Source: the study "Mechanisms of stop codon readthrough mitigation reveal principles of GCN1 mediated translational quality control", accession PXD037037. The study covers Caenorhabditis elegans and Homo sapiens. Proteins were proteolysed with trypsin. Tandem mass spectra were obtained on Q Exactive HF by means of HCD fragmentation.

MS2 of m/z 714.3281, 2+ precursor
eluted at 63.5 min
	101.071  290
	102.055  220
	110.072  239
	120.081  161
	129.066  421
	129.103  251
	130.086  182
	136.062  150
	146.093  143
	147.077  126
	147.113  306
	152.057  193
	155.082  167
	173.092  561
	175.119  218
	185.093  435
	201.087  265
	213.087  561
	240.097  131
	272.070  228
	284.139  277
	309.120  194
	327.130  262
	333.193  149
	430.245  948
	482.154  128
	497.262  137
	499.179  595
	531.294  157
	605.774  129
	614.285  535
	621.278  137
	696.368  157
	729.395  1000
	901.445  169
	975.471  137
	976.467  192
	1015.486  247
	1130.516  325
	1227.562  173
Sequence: AEPDNGDPTTPWK - 0.99
Formula: C62H90N16O23
Monoisotopic mass: 1426.6365 Da
Explained intensity: 69%
Bonds covered: 9 of 12
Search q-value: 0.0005
Species: Caenorhabditis elegans
Neutral mass: 1426.642 Da
Ions assigned: 102.055 E immonium; 129.103 y(1)-H2O; 130.086 y(1)-NH3; 147.113 y(1); 173.092 a(2); 185.093 internal PD-CO; 201.087 b(2); 213.087 internal PD; 284.139 internal PW; 327.130 internal PDN; 333.193 y(2); 430.245 y(3); 499.179 internal PDNGD; 531.294 y(4); 605.774 y(11)-NH3++; 614.285 y(11)++; 729.395 y(6); 901.445 y(8); 1015.486 y(9); 1130.516 y(10); 1227.562 y(11)